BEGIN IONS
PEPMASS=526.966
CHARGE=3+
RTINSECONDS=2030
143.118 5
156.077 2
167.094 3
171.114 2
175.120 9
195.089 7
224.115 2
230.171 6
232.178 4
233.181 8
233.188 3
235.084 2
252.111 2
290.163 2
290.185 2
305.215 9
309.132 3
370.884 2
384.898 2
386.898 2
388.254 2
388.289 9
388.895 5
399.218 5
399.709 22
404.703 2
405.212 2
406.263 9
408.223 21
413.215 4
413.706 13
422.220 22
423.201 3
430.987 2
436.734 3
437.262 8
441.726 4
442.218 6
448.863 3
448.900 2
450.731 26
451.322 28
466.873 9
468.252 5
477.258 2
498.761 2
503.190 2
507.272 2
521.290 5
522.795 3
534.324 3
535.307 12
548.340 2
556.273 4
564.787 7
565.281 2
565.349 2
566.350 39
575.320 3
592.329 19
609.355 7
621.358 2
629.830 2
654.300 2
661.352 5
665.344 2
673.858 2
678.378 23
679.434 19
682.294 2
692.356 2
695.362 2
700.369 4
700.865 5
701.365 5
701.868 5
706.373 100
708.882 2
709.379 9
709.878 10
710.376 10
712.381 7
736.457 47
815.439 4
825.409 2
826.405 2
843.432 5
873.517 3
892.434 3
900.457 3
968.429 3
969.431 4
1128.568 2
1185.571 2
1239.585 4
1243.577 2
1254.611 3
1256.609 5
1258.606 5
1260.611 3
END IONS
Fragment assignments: y1 = 451.322; y2 = 566.350; y3 = 679.434; y4 = 736.457; y5 = 873.517; y5++ = 437.262; y7++ = 522.795; b1 = 406.263; b2 = 535.307; b3 = 592.329; b4 = 706.373; b5 = 843.432; b5++ = 422.220; b6 = 900.457; b6++ = 450.731; b7++ = 507.272; b8 = 1128.568; b8++ = 564.787; y2-H2O = 548.340; b5-NH3 = 826.405; b5-H2O++ = 413.215; b5-NH3++ = 413.706; b6-H2O++ = 441.726; b6-NH3++ = 442.218; b7-NH3++ = 498.761; b8-NH3++ = 556.273; a4 = 678.378; a5 = 815.439; precursor-NH3+++ = 521.290; int. GL-CO = 143.118; int. HG-CO = 167.094; int. GL = 171.114; int. HG = 195.089; int. NH-CO = 224.115; int. NH = 252.111; int. GNH = 309.132; int. HGLD = 423.201; tag ion = 305.215
Ranking:
* [TMTpro]-TEGNHGLDK[TMTpro] (confidence 99%)
Formula: C55[13C]14H113N15[15N]4O22
Matched intensity: 63%
Bond coverage: 8 of 8
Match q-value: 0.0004
Observed mass: 1577.876 Da
Residues whose order the peaks leave open: none

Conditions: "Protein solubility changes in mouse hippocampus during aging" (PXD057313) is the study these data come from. Sample source (organism): Mus musculus. Sample details: run type: fraction series; material: hippocampus; fraction: 34. The digestion used trypsin. MS instrument: Orbitrap Exploris 480 | fragmentation: HCD.